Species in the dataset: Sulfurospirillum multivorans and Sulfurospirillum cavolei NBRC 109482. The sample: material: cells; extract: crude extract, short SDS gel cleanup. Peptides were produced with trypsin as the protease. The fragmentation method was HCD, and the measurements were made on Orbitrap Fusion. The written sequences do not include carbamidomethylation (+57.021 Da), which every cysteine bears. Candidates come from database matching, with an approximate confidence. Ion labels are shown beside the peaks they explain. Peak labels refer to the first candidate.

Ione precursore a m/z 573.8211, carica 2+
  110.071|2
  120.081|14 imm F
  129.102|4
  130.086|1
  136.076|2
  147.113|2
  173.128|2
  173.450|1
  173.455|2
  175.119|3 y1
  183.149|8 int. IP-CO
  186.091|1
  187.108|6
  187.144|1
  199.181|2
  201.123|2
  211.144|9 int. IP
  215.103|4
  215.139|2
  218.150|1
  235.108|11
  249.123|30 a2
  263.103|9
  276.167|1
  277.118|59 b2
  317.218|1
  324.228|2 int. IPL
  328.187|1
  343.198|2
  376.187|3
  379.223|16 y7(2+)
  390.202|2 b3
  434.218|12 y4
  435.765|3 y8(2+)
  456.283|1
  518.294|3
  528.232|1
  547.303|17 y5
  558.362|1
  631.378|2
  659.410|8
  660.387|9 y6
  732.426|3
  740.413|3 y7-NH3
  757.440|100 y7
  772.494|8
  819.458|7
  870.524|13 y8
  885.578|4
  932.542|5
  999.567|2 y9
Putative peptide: FEIPLIGMAR
Conf.: high
Runners-up: none close
PTMs: none
Elemental formula: C53H87N13O13S
Monoisotopic mass: 1145.6267 Da
Matched intensity: 74%
Backbone bonds with an ion: 7 of 9
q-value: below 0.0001
Observed mass: 1145.628 Da
Likely also present: DFLLTQLVAK, charge 2, m/z 574.34; its peaks: 147.113 is y1; 218.150 is y2; 263.103 is b2; 317.218 is y3; 376.187 is b3; 558.362 is y5; 659.410 is y6; 772.494 is y7; 885.578 is y8